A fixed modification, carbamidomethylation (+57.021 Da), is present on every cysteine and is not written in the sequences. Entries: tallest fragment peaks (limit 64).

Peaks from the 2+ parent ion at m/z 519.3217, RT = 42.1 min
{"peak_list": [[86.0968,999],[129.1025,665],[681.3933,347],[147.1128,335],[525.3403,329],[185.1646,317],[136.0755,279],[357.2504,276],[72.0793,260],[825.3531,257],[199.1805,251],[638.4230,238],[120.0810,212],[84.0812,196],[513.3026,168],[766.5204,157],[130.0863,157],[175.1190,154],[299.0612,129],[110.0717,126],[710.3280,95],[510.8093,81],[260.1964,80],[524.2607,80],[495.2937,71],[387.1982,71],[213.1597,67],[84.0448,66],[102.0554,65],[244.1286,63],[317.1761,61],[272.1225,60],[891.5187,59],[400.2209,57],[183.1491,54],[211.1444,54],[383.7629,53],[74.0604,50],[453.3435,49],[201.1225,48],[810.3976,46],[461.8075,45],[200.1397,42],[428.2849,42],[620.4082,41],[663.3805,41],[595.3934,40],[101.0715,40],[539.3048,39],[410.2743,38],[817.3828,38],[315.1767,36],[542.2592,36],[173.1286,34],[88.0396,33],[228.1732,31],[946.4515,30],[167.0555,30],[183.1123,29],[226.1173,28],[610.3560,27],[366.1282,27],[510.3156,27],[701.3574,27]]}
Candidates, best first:
1. N[Deamidated]GVKLPAPLK, probability 0.99
Modifications: deamidation on N1 | Formula: C48H84N12O13 | Theoretical neutral mass: 1036.6281 Da | Mass error: +0.7 ppm | Backbone bonds with an ion: 8 of 9 | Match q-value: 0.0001 | Protein: FAD/NAD(P)-binding domain-containing protein (SMACR_08620, A0A8S8ZHC3) | Position in protein: 434-443 | Observed mass: 1036.629 Da | Stretches of unproven order: G2-V3
Fragment matches: 86.10 imm(L/I) | 129.10 y1-H2O | 681.39 b7 | 147.11 y1 | 525.34 y5 | 357.25 y3 | 72.08 imm(V) | 638.42 y6 | 84.08 imm(K-NH3) | 513.30 b5 | 766.52 y7 | 130.09 y1-NH3 | 510.81 parent-NH3^2+ | 260.20 y2 | 495.29 b5-H2O | 244.13 a3 | 272.12 b3 | 400.22 b4 | 183.15 internal LP-CO | 211.14 internal LP | 383.76 y7^2+ | 461.81 y9^2+ | 428.28 y4 | 663.38 b7-H2O | 410.27 y4-H2O | 88.04 a1 | 610.36 b6 | 510.32 parent-H2O^2+

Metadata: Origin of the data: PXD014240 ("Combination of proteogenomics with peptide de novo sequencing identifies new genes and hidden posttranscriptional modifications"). Sample: Sordaria macrospora. Recorded for this sample: strain: R19027 (wild type); genotype: wild type; genome: PRJNA391581; material: mycelium; time: 7 days; medium: BMM liquid medium; method: trypsin digestion, pH 8. The enzyme used for digestion was trypsin.